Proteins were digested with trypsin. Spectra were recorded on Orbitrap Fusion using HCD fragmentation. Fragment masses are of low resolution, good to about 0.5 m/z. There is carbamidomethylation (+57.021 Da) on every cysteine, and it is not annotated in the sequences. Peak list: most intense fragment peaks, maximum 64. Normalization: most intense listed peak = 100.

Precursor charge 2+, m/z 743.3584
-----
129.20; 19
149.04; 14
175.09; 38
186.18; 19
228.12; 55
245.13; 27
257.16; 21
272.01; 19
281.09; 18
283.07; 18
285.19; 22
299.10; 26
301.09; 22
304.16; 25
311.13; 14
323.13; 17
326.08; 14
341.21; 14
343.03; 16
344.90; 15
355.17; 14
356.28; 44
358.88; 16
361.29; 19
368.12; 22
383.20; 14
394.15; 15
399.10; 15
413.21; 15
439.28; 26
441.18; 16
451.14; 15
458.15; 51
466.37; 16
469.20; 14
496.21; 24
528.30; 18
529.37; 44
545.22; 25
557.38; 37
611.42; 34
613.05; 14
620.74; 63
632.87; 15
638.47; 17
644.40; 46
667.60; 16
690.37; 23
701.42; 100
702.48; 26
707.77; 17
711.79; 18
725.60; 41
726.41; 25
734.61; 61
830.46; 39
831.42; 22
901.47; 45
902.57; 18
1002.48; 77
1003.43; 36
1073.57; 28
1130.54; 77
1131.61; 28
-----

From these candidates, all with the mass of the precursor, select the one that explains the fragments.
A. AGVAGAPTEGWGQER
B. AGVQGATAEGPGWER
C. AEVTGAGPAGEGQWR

B - AGVQGATAEGPGWER. Matches among the b and y ions: 8 for A, 15 for B and 6 for C.

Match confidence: near certain
Peak identities:
  701.42 y6
  1130.54 y11
  1002.48 y9
  734.61 parent-H2O++
  228.12 b3
  644.40 y5
  901.47 y8
  356.28 b4
  830.46 y7
  175.09 y1
  1003.43 y9 iso1
  1131.61 y11 iso1
  1073.57 y10
  702.48 y6 iso1
  304.16 y2
  831.42 y7 iso1
  129.20 b2
  902.57 y8 iso1
  638.47 b8-H2O
  466.37 b6-H2O
  413.21 b5